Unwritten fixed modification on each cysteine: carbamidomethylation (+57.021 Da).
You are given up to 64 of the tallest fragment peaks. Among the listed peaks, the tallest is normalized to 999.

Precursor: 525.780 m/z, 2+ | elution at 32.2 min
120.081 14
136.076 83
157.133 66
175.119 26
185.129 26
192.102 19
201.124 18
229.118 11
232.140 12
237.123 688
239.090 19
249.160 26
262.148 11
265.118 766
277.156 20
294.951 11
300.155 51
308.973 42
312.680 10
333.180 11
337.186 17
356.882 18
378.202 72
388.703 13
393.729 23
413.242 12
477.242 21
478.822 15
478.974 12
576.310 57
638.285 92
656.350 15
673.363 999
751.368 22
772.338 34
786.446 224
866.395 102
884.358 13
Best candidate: TYLPSQVSR
Match probability: 40%
Competing matches: TYIPDKTGR (25%)
Explained peaks for the leading candidate:
* 136.076 = Y immonium
* 175.119 = y1
* 237.123 = a2
* 249.160 = internal-YL-CO
* 262.148 = y2
* 265.118 = b2
* 277.156 = internal-YL
* 337.186 = y6(2+)
* 378.202 = b3
* 393.729 = y7(2+)
* 576.310 = y5
* 673.363 = y6
* 786.446 = y7

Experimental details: organism=Homo sapiens. Dissociation method: HCD.